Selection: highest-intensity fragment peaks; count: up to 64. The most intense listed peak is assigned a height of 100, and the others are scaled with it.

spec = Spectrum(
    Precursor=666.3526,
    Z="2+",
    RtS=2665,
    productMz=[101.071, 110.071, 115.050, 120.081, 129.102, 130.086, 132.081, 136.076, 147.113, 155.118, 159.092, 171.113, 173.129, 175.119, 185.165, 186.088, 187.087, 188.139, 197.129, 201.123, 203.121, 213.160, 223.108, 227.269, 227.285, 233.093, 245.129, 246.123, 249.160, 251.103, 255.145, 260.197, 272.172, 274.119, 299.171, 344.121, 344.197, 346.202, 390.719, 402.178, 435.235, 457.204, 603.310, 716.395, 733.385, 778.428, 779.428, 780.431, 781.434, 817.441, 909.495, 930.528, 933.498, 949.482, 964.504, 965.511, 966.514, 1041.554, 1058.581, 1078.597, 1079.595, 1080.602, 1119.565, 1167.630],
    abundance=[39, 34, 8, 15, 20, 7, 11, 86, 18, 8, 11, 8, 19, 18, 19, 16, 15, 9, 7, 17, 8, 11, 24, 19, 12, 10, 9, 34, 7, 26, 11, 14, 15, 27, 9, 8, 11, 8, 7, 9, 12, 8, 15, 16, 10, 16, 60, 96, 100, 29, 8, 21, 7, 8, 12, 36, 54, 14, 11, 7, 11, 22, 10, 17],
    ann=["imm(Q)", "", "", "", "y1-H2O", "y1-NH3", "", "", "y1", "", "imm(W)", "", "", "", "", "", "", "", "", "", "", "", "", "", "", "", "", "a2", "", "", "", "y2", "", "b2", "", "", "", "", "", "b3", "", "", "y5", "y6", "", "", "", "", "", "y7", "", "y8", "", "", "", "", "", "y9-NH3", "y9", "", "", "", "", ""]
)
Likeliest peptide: SWQLTLNNDIK
Conf.: 99%
Lower-ranked matches: none
Theoretical neutral mass: 1330.6881 Da
Mass error: +1.9 ppm
Explained intensity: 23%
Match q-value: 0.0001
Observed mass: 1330.691 Da
Residues the ladder does not order: S1-W2, N7-D9

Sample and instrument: Proteins were subjected to digestion with trypsin. Tandem mass spectra were obtained by HCD.